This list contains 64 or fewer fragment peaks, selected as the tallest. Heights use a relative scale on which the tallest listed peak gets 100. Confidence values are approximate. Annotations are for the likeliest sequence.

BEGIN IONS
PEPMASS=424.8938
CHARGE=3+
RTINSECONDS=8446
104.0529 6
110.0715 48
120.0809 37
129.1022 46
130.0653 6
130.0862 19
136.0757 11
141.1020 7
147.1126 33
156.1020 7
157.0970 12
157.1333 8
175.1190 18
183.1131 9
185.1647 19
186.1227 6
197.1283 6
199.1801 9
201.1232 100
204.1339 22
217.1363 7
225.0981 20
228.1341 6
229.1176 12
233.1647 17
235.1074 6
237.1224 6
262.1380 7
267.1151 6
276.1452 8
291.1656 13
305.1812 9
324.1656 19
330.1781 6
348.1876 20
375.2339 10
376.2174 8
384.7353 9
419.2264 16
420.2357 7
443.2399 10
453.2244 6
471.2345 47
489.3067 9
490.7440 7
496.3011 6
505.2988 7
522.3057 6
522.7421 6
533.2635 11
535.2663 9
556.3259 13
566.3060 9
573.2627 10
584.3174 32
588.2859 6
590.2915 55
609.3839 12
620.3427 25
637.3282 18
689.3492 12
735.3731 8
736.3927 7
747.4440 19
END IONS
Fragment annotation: 590.2915 y_7, 110.0715 immonium H, 471.2345 b_4, 129.1022 y_1-H2O, 120.0809 immonium F, 147.1126 y_1, 584.3174 b_5, 204.1339 y_2, 225.0981 b_2, 348.1876 y_4, 130.0862 y_1-NH3, 324.1656 b_3, 419.2264 y_5, 291.1656 y_3, 556.3259 a_5, 157.0970 int(VG), 533.2635 y_6, 443.2399 a_4, 573.2627 y_7-NH3, 566.3060 b_5-H2O, 186.1227 y_2-H2O, 453.2244 b_4-H2O, 330.1781 y_4-H2O
What it could be:
1. HSVFIVGNAGSGK (confidence 0.99)
Modifications: none | Molecular formula: C56H89N17O17 | Theoretical neutral mass: 1271.6622 Da | Error: -2.1 ppm | Matched intensity: 52% | Source protein: Dynein axonemal heavy chain 17 (DNAH17, Q9UFH2) | Location: 2122-2134 | Observed mass: 1271.660 Da | Order taken from the database: H1-S2

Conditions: The sample is from Homo sapiens. Recorded for this sample: material: ejaculated spermatozoa. The protease here was trypsin. Fragmented using HCD.